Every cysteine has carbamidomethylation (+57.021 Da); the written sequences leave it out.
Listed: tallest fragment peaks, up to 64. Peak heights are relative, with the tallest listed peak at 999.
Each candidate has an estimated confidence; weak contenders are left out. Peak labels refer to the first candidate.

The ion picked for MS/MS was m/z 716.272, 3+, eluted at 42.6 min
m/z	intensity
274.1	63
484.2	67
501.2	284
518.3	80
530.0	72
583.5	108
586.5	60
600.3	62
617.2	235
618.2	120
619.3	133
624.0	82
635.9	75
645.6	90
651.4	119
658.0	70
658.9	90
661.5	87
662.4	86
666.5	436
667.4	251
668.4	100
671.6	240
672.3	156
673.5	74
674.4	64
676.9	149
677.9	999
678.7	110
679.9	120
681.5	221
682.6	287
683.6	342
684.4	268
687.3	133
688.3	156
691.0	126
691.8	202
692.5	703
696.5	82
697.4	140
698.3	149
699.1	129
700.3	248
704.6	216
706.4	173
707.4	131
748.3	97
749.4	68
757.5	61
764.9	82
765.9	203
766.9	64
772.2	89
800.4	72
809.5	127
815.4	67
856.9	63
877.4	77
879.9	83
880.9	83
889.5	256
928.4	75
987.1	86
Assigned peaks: 274.1 y2 +VR | 518.3 y4 +ED | 619.3 y5 +T | 748.3 y6 +E | 877.4 y7 +E | 583.5 y9^2 +CQ | 682.6 y11^2 +PT | 765.9 y12^2 +S(+79.97) | 809.5 y13^2 +S | 889.5 y14^2 +C | 530.0 b5 | 617.2 b6 +S | 635.9 b11^2 | 700.3 b12^2 +E | 764.9 b13^2 +E | 815.4 b14^2 +T | 879.9 b15^2 +E | 987.1 b17^2 +DV | 501.2 y4-NH3 | 800.4 y13-H2O^2 | 600.3 b6-NH3 | 651.4 b12-H3PO4^2 | 928.4 b16-H2O^2 | 683.6 precursor-H3PO4^3 | 618.2 b6 isotope
Match: SGPQCSS(+79.97)PTCQEETEDVR [fairly high, 85%] / SGPQCSSPT(+79.97)CQEETEDVR [very low, 15%]
PTMs: phosphorylation on S7
From protein: Palmdelphin (Palmd, Q9JHU2)

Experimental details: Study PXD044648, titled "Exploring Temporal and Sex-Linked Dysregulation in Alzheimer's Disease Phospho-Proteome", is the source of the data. Taxonomy: Mus musculus. Hippocampus lysed in 2% SDS with protease/phosphatase inhibitors, FASP digestion with LysC/trypsin, C18 desalting, TiO2 phosphopeptide enrichment; 300 ng injected, randomized; NanoAcquity UPLC with Orbitrap Elite LC-MS/MS. Experimental condition: material: hippocampus; time: 9 months of age; extract: TiO2-enriched phosphopeptides. The enzyme used for digestion was trypsin. Fragmentation was carried out by CID, with LTQ Orbitrap Elite as the instrument. MS2 resolution: low (0.5 m/z tolerance).